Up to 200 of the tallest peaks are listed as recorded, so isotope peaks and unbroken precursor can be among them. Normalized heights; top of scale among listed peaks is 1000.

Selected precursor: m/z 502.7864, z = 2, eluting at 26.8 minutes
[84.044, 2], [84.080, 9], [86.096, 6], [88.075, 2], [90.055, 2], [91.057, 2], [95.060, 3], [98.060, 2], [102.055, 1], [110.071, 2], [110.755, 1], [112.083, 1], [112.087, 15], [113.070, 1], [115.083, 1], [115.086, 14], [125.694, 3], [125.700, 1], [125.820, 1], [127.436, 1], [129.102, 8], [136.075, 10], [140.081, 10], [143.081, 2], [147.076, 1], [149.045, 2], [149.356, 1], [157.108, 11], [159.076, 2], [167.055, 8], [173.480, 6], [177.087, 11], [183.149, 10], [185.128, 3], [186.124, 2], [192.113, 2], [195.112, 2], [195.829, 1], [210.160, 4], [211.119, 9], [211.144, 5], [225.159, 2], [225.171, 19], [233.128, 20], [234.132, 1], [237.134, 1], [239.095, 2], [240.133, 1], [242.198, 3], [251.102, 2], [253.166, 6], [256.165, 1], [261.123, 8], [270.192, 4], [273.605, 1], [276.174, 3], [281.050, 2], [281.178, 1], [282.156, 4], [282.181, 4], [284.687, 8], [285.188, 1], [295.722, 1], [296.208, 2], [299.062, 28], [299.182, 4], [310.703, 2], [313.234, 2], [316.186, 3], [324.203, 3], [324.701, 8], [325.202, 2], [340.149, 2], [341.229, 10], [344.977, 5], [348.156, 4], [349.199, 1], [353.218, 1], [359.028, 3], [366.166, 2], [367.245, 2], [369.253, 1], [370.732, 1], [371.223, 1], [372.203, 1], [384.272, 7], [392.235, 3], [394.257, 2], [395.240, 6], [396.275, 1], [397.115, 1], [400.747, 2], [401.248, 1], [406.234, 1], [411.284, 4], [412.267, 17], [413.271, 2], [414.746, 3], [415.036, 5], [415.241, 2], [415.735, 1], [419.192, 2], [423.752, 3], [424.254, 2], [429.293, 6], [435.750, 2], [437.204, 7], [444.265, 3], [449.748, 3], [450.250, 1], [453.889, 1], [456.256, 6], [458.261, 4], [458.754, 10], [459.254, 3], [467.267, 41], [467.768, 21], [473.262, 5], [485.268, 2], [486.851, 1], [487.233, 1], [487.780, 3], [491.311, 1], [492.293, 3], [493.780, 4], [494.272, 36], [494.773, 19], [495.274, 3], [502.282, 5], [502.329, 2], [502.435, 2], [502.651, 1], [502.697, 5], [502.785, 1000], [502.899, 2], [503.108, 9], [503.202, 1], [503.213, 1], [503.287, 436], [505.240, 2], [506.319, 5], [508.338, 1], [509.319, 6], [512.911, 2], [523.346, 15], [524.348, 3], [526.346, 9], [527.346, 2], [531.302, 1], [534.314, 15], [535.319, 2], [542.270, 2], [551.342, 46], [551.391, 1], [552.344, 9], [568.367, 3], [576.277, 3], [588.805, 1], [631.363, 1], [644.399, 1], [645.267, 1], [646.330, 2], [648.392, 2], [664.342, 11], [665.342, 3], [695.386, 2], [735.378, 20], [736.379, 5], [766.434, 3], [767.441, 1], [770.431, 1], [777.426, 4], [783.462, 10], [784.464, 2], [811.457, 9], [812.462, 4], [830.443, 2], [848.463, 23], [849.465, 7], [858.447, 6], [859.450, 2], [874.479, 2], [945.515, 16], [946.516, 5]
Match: RLAARPYSA (0.99)
Modifications: none
Calculated monoisotopic mass: 1003.5563 Da
Precursor error: +1.9 ppm
Bond coverage: 8 of 8
Protein's organism: Homo sapiens
Order taken from the database: none
Identified fragments: 86.096 is imm. L/I | 90.055 is y(1) | 112.087 is imm. R-NH3 | 136.075 is imm. Y | 159.076 is y(2)-H2O | 177.087 is y(2) | 242.198 is a(2) | 253.166 is b(2)-NH3 | 256.165 is internal LAA | 270.192 is b(2) | 276.174 is b(5)-NH3 2+ | 284.687 is b(5) 2+ | 285.188 is b(5) 2+ isotope | 299.182 is internal AAR | 313.234 is a(3) | 324.203 is b(3)-NH3 | 324.701 is b(6)-NH3 2+ | 325.202 is b(6)-NH3 2+ isotope | 340.149 is y(3) | 341.229 is b(3) | 348.156 is internal PYS | 384.272 is a(4) | 394.257 is b(4)-H2O | 395.240 is b(4)-NH3 | 406.234 is b(7)-NH3 2+ | 412.267 is b(4) | 413.271 is b(4) isotope | 414.746 is b(7) 2+ | 419.192 is y(4)-H2O | 437.204 is y(4) | 449.748 is b(8)-NH3 2+ | 450.250 is b(8)-NH3 2+ isotope | 458.261 is b(8) 2+ | 493.780 is precursor-H2O 2+ | 494.272 is precursor-NH3 2+ | 494.773 is precursor-NH3 2+ isotope | 495.274 is precursor-NH3 2+ 2nd isotope | 502.785 is precursor 2+ | 551.342 is b(5)-NH3 | 552.344 is b(5)-NH3 isotope | 568.367 is b(5) | 576.277 is y(5)-NH3 | 646.330 is y(6)-H2O | 648.392 is b(6)-NH3 | 664.342 is y(6) | 665.342 is y(6) isotope | 735.378 is y(7) | 736.379 is y(7) isotope | 811.457 is b(7)-NH3 | 812.462 is b(7)-NH3 isotope | 848.463 is y(8) | 849.465 is y(8) isotope

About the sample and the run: Biological source: Homo sapiens. The sample: run type: fraction series; strain: SK-N-MC expressing HLA-A*02:01; material: cells; health: Ewing sarcoma; treatment: interferon gamma; dose: 100 IU/mL; time: 24 h; extract: HLA class I peptides (bb7.2 immunoprecipitation); fraction: 10. The peptides were not produced by a protease digestion step. Setup: Orbitrap Fusion, HCD.